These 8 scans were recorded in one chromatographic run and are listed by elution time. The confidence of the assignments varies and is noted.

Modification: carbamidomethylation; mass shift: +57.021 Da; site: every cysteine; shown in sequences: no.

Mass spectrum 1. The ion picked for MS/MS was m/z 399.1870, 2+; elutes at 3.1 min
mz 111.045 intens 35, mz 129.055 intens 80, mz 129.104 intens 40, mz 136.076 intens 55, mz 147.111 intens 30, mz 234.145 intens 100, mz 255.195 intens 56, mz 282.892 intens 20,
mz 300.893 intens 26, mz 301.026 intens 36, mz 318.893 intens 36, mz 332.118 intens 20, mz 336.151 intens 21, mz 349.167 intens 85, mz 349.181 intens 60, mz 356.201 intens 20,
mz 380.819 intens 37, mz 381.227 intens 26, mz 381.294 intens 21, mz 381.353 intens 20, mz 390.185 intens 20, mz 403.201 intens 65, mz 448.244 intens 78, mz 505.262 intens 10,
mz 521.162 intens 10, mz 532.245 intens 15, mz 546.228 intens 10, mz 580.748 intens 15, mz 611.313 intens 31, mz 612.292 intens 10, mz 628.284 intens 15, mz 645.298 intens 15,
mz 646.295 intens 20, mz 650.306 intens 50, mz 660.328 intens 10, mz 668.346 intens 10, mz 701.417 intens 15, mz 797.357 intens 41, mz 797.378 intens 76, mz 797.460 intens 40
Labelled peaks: 147.111 = y1 +K | 234.145 = y2 +S | 349.167 = y3 +D | 448.244 = y4 +V | 611.313 = y5 +Y | 650.306 = y6-H2O | 332.118 = b3-H2O | 546.228 = b5-H2O | 390.185 = prec-H2O++ | 136.076 = imm. Y
Candidates:
1. EGYVDSK (prob. 0.85)
Protein: Molybdate ABC transporter substrate-binding protein (modA, A0AAW4DR58)
Taxon: Pseudomonas syringae

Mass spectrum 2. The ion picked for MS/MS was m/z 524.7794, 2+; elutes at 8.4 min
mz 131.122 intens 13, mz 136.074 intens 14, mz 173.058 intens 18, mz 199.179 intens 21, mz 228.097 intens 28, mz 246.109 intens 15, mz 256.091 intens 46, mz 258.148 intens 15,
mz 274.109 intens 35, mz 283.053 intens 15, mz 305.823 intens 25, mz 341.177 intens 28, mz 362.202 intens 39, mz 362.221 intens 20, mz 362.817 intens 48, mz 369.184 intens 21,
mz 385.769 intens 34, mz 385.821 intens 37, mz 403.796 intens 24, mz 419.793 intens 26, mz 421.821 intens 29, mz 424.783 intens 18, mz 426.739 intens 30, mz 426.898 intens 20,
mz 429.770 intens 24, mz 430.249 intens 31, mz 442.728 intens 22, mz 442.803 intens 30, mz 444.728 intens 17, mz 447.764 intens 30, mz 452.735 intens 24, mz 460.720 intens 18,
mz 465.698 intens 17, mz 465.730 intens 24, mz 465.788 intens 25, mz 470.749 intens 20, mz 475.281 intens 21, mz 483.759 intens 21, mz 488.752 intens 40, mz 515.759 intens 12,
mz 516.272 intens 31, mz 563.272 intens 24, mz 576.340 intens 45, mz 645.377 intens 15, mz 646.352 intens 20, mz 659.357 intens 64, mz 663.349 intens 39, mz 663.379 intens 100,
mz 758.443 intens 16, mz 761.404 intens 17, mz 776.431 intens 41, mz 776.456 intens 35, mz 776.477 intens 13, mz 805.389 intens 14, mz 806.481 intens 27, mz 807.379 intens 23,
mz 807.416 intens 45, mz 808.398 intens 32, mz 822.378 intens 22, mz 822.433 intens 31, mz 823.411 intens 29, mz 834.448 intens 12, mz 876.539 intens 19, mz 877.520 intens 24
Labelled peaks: -
Candidates: unassigned

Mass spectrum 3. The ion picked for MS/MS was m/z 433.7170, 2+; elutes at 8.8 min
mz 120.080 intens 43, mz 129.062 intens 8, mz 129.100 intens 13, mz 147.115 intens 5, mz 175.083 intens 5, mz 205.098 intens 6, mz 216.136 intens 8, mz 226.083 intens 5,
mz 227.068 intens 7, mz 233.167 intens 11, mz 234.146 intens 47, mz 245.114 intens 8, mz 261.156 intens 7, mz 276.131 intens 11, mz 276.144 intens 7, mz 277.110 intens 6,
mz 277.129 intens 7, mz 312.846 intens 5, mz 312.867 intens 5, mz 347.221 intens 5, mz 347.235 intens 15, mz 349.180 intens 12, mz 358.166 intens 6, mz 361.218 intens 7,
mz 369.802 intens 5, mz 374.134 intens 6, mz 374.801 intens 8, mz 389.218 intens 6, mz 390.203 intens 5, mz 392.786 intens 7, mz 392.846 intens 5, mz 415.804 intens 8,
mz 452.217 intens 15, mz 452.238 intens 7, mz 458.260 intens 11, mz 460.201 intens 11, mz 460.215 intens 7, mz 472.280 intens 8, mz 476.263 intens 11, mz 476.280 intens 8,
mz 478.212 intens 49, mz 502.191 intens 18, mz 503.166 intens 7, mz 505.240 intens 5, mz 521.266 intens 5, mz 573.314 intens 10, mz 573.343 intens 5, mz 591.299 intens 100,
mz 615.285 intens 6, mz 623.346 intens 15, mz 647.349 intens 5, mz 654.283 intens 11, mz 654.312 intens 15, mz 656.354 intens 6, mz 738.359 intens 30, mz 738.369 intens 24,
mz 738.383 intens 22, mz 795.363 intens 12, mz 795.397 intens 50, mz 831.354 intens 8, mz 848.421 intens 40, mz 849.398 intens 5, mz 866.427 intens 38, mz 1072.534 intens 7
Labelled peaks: 147.115 = y1 +K | 234.146 = y2 +S | 347.235 = y3 +L | 476.263 = y4 +E | 623.346 = y5 +F | 738.369 = y6 +D | 216.136 = y2-H2O | 458.260 = y4-H2O | 226.083 = b2-H2O | 227.068 = b2-NH3 | 374.134 = b3-NH3 | 502.191 = b4-H2O | 615.285 = b5-H2O | 866.427 = prec | 390.203 = int(FEL) | 120.080 = imm. F
Candidates:
1. QDFELSK (prob. 0.98)
Protein: Quorum-sensing-regulated virulence factor family protein (YA0595_19685, A0AAW4DZX5)
Taxon: Pseudomonas syringae

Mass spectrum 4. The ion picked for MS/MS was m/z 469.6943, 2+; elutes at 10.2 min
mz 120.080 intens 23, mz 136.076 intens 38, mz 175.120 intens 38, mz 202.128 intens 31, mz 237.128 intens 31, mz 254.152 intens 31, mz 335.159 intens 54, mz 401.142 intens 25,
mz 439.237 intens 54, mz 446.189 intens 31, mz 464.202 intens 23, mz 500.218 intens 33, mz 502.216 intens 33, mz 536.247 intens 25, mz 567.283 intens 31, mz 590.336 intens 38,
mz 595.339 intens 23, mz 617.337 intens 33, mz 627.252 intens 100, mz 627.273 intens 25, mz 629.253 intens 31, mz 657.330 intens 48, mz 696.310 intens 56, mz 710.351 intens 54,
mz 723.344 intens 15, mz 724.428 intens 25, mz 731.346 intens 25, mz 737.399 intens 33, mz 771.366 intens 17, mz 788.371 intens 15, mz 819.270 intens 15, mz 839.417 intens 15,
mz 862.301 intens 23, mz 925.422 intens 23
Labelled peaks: -
Candidates: none found

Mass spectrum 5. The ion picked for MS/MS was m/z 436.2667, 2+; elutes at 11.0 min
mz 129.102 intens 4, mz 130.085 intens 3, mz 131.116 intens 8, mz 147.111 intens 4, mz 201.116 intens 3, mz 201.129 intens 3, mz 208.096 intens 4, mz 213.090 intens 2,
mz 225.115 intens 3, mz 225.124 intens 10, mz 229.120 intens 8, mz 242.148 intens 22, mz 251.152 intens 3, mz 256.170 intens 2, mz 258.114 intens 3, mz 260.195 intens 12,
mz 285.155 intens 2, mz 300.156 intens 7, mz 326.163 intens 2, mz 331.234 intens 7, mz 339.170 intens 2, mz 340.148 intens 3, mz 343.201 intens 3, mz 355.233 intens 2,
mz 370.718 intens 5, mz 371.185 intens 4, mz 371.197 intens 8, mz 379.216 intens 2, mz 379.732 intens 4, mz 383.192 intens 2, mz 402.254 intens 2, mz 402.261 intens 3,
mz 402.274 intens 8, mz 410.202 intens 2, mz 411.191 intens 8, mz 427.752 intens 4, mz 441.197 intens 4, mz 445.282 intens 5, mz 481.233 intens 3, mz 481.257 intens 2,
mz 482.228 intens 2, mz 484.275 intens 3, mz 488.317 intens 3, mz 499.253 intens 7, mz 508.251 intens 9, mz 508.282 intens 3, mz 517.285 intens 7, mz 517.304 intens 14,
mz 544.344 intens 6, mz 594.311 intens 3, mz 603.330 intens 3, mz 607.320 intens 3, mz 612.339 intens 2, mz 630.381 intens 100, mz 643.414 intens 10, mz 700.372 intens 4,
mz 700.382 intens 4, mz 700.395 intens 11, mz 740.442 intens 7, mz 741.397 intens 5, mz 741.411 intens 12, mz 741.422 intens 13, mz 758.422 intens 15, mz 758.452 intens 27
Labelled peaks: 147.111 = y1 +K | 260.195 = y2 +L | 331.234 = y3 +A | 402.274 = y4 +A | 517.304 = y5 +D | 630.381 = y6 +L | 758.452 = y7 +Q | 242.148 = b2 +IQ | 355.233 = b3 +L | 612.339 = b6 +DAA | 129.102 = y1-H2O | 130.085 = y1-NH3 | 740.442 = y7-H2O | 741.411 = y7-NH3 | 370.718 = y7-H2O++ | 225.124 = b2-NH3 | 427.752 = prec-NH3++ | 229.120 = int(LD) | 300.156 = int(LDA)
Candidates:
1. IQLDAALK (prob. 0.98)

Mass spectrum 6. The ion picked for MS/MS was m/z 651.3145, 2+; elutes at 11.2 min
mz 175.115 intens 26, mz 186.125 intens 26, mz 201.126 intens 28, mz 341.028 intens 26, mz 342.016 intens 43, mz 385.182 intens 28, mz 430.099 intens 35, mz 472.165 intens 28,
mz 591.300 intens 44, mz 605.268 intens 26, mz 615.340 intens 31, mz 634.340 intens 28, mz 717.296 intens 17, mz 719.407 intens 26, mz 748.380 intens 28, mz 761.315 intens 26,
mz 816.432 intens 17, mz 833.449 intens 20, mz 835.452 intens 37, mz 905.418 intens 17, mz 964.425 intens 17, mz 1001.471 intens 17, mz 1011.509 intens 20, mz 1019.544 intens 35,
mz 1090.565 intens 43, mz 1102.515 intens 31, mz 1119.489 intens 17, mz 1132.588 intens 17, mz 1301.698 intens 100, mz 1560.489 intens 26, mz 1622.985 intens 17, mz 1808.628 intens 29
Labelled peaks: -
Candidates: unknown

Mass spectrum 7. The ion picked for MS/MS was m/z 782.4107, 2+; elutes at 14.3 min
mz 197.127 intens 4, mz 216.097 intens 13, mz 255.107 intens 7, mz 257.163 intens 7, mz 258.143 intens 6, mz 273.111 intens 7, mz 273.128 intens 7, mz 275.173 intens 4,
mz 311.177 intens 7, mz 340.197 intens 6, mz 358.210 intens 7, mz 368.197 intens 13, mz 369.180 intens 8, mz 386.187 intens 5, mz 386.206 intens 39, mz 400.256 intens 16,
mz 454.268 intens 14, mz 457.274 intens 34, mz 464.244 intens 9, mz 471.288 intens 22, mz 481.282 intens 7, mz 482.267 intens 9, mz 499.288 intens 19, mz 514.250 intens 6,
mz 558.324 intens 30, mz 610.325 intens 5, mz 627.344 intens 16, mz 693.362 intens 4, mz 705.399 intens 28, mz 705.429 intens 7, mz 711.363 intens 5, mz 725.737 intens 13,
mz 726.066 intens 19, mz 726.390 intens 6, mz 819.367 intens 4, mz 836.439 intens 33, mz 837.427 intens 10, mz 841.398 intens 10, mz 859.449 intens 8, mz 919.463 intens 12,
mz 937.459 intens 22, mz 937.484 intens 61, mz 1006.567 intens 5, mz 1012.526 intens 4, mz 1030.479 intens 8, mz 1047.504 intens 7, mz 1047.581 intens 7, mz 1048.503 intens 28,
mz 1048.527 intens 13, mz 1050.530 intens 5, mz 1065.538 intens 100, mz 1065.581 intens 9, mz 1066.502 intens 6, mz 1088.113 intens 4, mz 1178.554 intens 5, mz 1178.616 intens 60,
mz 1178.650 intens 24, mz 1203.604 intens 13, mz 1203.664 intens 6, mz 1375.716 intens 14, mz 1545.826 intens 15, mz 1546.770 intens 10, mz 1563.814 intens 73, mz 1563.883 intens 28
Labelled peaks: -
Candidates: unknown

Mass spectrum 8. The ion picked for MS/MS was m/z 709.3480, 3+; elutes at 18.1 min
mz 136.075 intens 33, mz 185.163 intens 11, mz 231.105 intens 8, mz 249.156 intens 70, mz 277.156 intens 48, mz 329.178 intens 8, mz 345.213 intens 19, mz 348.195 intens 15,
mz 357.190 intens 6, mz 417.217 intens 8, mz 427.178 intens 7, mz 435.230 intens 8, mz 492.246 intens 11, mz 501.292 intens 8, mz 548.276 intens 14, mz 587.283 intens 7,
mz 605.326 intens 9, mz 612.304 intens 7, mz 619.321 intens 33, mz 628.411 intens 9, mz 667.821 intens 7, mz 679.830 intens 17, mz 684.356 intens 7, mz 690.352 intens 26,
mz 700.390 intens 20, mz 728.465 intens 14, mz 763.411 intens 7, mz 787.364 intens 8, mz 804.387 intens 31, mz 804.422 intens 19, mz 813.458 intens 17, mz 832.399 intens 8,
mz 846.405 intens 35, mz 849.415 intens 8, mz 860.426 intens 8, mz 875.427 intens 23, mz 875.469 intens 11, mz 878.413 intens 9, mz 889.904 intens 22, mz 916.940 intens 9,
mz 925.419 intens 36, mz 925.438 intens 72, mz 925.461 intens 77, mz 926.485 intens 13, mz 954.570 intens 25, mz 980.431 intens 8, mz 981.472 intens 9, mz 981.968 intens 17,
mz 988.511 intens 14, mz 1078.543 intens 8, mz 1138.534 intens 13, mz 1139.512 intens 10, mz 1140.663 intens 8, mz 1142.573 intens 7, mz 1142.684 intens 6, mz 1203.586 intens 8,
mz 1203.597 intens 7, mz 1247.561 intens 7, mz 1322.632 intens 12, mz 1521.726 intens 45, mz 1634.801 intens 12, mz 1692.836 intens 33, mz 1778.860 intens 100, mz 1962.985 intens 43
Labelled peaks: -
Candidates: no peptide assigned

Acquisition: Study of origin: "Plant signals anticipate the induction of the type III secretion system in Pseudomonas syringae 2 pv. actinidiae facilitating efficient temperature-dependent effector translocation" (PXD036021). Sample origin: Pseudomonas syringae. Conditions of this sample: material: culture supernatant (secretome); medium: hrp-inducing minimal medium (HIM). Cleavage enzyme: trypsin. Instrument for these spectra: TripleTOF 5600.